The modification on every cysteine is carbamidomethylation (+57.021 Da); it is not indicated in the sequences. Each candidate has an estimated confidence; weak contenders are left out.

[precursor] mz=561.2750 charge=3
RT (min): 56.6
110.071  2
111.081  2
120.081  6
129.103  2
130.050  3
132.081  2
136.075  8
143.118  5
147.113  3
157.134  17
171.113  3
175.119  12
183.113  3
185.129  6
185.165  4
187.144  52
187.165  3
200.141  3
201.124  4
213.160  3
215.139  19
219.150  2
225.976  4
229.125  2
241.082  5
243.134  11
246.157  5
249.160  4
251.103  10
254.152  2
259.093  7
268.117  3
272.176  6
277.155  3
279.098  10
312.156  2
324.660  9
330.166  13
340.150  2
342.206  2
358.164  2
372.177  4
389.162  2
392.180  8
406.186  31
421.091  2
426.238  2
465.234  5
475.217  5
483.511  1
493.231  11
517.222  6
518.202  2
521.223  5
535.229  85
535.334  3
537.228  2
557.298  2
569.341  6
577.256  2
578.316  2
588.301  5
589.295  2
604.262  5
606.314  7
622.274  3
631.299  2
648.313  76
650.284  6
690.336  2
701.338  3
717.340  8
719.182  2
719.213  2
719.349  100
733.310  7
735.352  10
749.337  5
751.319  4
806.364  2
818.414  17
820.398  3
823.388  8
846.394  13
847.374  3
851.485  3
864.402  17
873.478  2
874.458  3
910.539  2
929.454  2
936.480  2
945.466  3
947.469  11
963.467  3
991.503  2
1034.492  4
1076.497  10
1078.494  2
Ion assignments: {"175.119": "y1 +R", "246.157": "y2 +A", "406.186": "y3 +C", "535.229": "y4 +E", "268.117": "y4++", "648.313": "y5 +I", "324.660": "y5++", "719.349": "y6 +A", "818.414": "y7 +V", "947.469": "y8 +E", "1076.497": "y9 +E", "215.139": "b2 +TI", "330.166": "b3 +D", "493.231": "b4 +Y", "606.314": "b5 +L", "735.352": "b6 +E", "864.402": "b7 +E", "963.467": "b8 +V", "1034.492": "b9 +A", "389.162": "y3-NH3", "517.222": "y4-H2O", "518.202": "y4-NH3", "701.338": "y6-H2O", "929.454": "y8-H2O", "465.234": "y8-H2O++", "312.156": "b3-H2O", "475.217": "b4-H2O", "588.301": "b5-H2O", "717.340": "b6-H2O", "846.394": "b7-H2O", "945.466": "b8-H2O", "187.144": "a2", "578.316": "a5", "143.118": "int VA-CO", "157.134": "int AI-CO", "171.113": "int VA", "185.129": "int AI", "241.082": "int EE-H2O", "243.134": "int LE", "249.160": "int YL-CO", "251.103": "int DY-CO", "259.093": "int EE", "277.155": "int YL", "279.098": "int DY", "372.177": "int LEE", "392.180": "int IDY", "521.223": "int DYLE", "136.075": "imm Y"}
Proposed peptide: TIDYLEEVAIECAR (99%)
Modifications: only the fixed ones
Chemical formula: C72H116N18O26S
Calculated mass: 1680.8029 Da
Precursor mass error: +0.2 ppm
Explained intensity: 81%
Bond coverage: 12 of 13
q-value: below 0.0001

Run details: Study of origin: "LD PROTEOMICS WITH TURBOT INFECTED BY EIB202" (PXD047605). The sample originates from Scophthalmus maximus. Conditions of this sample: material: liver lipid droplets; time: 48 hours post-injection; treatment: PBS injection (control). enzyme=trypsin. Spectra were recorded on Q Exactive HF using HCD fragmentation.